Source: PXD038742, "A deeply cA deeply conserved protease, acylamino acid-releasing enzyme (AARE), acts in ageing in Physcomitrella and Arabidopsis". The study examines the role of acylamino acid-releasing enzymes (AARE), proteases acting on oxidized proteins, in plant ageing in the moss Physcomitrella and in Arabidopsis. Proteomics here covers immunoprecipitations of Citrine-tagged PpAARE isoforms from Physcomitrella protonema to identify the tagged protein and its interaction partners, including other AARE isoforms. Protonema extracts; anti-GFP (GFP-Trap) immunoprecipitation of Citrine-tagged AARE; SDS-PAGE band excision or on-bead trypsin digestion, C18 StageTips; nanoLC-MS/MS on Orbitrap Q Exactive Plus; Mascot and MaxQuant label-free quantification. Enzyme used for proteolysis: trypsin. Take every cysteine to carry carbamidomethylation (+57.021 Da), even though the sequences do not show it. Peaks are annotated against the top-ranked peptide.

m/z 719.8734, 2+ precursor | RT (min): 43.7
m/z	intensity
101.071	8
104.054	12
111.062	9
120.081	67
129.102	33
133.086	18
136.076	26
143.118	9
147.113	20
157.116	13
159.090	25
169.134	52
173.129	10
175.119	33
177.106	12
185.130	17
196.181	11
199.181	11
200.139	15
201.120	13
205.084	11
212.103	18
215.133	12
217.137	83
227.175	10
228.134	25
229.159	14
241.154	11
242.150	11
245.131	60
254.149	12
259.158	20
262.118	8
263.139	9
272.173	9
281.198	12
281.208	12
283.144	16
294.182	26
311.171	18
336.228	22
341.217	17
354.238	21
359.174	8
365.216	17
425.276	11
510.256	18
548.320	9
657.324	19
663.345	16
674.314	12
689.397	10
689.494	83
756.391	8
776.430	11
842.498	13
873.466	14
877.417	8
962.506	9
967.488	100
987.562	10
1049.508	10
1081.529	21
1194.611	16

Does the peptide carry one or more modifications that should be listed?
Negative.

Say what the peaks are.
y1 147.113, y2 294.182, y4 510.256, y5 657.324, y6 756.391, y8 967.488, y9 1081.529, y10 1194.611, b2 245.131, y1-18 129.102, a2 217.137, int(PNV) 311.171, int(MLN) 359.174, int(PNVFTD) 674.314, Imm-M 104.054, Imm-F 120.081

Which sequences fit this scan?
IMLNPNVFTDFK
Est. probability: 0.99

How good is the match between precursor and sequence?
m/z (calc) = 719.8736; error = -0.3 ppm.

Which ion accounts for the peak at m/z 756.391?
m/z 756.391 is assigned as y6, that is, the last 6 residues (VFTDFK), charge 1+.

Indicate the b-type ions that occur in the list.
b2.